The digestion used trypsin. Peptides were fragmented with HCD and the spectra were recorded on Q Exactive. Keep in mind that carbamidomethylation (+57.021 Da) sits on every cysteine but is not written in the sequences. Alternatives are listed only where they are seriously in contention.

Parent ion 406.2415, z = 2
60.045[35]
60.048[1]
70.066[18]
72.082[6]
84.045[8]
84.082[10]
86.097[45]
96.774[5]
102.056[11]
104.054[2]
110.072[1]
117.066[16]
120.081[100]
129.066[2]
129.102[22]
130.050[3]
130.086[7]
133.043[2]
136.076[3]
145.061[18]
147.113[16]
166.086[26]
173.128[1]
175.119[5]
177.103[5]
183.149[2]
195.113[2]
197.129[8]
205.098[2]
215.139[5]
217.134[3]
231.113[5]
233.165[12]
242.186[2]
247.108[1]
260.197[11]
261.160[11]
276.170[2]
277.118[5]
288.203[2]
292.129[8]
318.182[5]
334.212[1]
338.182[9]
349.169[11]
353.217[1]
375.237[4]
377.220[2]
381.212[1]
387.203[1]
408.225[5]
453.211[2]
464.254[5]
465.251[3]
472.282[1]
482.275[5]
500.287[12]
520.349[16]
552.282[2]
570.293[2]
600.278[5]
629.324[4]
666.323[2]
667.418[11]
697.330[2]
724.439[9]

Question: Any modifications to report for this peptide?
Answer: No, none.

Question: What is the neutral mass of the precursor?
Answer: The calculation (m/z − 1.00728) × 2 returns 810.468 Da.

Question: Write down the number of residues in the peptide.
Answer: Length: 7 residues.

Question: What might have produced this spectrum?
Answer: SGFLFIK [98%]

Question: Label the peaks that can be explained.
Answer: y1 147.11 | y2 260.20 | y4 520.35 | y5 667.42 | y5(2+) 334.21 | y6 724.44 | b2 145.06 | b3 292.13 | b5 552.28 | y1-18 129.10 | y1-17 130.09 | y2-18 242.19 | b4-18 387.20 | a1 60.05 | a2 117.07 | internal GF-28 177.10 | internal GF 205.10 | internal FL-28 233.17 | internal FL 261.16 | internal GFL 318.18 | internal FLF 408.23 | internal GFLF 465.25 | imm. K-17 84.08 | imm. L/I 86.10 | imm. F 120.08

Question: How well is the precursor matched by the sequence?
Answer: A theoretical m/z of 406.2393 puts the error at +5.5 ppm.

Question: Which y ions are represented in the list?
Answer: y1, y2, y4, y5 and y6.